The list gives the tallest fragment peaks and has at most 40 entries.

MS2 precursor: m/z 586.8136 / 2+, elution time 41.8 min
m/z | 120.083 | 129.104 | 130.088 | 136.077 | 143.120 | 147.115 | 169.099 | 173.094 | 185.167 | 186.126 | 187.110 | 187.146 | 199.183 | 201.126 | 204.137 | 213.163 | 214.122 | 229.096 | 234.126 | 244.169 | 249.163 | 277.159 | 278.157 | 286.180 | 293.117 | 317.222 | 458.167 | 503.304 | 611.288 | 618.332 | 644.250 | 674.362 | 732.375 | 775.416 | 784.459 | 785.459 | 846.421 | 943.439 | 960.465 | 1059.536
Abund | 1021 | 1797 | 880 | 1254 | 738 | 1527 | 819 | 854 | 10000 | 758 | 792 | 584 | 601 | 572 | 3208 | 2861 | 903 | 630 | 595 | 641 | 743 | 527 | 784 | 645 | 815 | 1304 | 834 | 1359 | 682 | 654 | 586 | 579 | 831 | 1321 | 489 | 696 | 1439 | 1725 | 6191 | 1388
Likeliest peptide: IVNNNDWLGK (99%)
Modified residues: none
Chemical formula: C52H81N15O16
Calculated monoisotopic mass: 1171.5986 Da
Mass error: +12.0 ppm
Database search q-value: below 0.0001
Neutral mass: 1171.613 Da
Residues whose order the peaks leave open: none
Peak identities:
  129.10 y(1)-H2O
  130.09 y(1)-NH3
  147.12 y(1)
  185.17 a(2)
  186.13 y(2)-H2O
  187.11 y(2)-NH3
  204.14 y(2)
  213.16 b(2)
  214.12 int. VN
  229.10 int. NN
  317.22 y(3)
  458.17 int. NNND
  503.30 y(4)
  618.33 y(5)
  732.38 y(6)
  846.42 y(7)
  943.44 y(8)-NH3
  960.47 y(8)
  1059.54 y(9)

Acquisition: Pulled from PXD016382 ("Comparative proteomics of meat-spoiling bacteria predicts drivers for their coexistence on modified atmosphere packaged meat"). Recorded for this sample: material: bacterial cells; medium: meat simulation medium; time: exponential growth phase. Protease for the digest: trypsin. Spectra were recorded on Q Exactive HF-X using HCD fragmentation.